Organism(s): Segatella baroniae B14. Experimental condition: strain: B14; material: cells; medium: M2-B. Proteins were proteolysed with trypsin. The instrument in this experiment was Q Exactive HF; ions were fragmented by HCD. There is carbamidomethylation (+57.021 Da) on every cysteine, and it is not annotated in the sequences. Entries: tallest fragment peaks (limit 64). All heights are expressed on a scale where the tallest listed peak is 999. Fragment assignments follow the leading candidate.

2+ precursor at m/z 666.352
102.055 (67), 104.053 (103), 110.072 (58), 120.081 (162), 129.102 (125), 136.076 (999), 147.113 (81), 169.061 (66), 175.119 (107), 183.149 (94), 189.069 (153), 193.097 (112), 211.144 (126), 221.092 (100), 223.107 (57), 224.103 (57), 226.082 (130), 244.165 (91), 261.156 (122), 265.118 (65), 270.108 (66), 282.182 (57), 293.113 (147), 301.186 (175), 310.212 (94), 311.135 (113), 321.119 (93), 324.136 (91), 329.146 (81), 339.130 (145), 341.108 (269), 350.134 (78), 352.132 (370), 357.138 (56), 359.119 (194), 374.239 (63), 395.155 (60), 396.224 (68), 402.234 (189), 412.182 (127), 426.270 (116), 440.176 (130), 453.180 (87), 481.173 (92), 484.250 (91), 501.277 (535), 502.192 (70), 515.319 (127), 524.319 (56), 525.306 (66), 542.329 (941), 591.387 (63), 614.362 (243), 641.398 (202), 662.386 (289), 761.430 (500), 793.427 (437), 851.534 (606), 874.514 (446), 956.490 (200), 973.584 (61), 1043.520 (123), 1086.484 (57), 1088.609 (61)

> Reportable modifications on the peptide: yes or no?
No, nothing to report.

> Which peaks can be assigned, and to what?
[(102.055, "imm E"), (104.053, "imm M"), (129.102, "y1-H2O"), (136.076, "imm Y"), (147.113, "y1"), (189.069, "b2"), (261.156, "y2"), (282.182, "int(PAL)"), (310.212, "int(PIV)"), (324.136, "a3"), (350.134, "int(GYE)"), (352.132, "b3"), (374.239, "y3"), (396.224, "int(PALN)"), (426.270, "y8++"), (453.180, "a4"), (481.173, "b4"), (525.306, "y5-NH3"), (542.329, "y5"), (591.387, "int(PIVPAL)"), (641.398, "y6"), (851.534, "y8")]

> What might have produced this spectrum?
* MGYEPIVPALNK - 98%
Likely co-fragmented peptide: EGTSYMFLTGPK [z=2] - y2 244.165, y3 301.186, y4 402.234, y5 515.319, y6 662.386, y7 793.427, y8 956.490, y9 1043.520